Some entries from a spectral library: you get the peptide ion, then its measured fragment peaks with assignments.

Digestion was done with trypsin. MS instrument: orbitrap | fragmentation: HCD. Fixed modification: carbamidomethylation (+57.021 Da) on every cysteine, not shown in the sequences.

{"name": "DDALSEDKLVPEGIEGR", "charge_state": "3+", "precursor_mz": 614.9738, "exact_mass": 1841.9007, "peakList": [[119.049, 12], [120.081, 4], [129.102, 14], [143.118, 3], [144.256, 3], [157.133, 3], [175.119, 4, "y1+"], [179.382, 3], [185.056, 6], [185.164, 6], [199.107, 18, "internal PE-CO"], [203.065, 6, "a2+"], [217.081, 4, "internal SE"], [227.102, 13, "internal PE"], [231.060, 35, "b2+"], [232.140, 14, "y2+"], [244.129, 13, "internal DK"], [274.102, 5, "a3+"], [284.123, 4, "internal PEG"], [302.098, 41, "b3+"], [323.109, 12], [361.181, 4, "y3+"], [379.194, 39, "y7++"], [415.179, 6, "b4+"], [502.211, 3, "b5+"], [531.287, 38, "y5+"], [555.277, 5], [613.239, 4, "b6-H2O+"], [660.335, 18, "y6+"], [661.328, 5], [672.349, 4], [757.383, 100, "y7+"], [856.450, 14, "y8+"], [857.443, 4], [874.379, 4, "b8+"], [969.498, 6], [987.467, 21, "b9+"], [1086.531, 5, "b10+"]]}
Posterior probability: 99%